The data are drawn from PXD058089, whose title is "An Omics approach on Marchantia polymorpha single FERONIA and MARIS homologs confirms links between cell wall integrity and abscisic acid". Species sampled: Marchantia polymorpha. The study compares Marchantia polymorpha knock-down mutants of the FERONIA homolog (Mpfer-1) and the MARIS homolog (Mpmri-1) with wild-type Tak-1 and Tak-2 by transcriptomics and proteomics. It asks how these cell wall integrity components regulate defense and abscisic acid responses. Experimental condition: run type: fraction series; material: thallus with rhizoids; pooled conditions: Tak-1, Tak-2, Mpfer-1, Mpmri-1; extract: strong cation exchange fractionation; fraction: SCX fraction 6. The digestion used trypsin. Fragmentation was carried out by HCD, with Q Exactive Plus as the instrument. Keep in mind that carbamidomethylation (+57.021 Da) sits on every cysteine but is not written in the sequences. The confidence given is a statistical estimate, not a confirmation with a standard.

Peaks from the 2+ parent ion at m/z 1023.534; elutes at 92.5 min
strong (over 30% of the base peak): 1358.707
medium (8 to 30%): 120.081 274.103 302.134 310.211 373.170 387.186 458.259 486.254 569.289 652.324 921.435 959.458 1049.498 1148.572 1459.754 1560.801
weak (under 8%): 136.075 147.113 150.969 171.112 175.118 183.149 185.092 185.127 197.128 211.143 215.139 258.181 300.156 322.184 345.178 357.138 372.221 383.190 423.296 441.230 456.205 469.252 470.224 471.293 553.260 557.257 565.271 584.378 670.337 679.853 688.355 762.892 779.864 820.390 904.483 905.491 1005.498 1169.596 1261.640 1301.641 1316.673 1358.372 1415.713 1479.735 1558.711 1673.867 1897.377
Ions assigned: y11 = 1358.707, y13 = 1560.801, y12 = 1459.754, y9 = 1148.572, b4 = 373.170, y8 = 1049.498, internal SDAL = 387.186, imm F = 120.081, internal SDA = 274.103, b6-H2O = 569.289, internal PIV = 310.211, y7 = 921.435, b3 = 302.134, a5 = 458.259, b5 = 486.254, internal PI = 211.143, b7-H2O = 670.337, y1 = 175.118, y11 2+ = 679.853, internal LT-H2O = 197.128, imm Y = 136.075, y14 = 1673.867, y10 = 1261.640, internal AL = 185.127, a4 = 345.178, internal DAL = 300.156, y3 = 469.252, b7 = 688.355, internal LT = 215.139, y2 = 322.184, internal PI-CO = 183.149, y6 = 820.390
Putative peptide: VSDALTTPIVQTSTYFFR (99%)
PTMs: none
Matched intensity: 70%
Cleavages seen: 13 of 17
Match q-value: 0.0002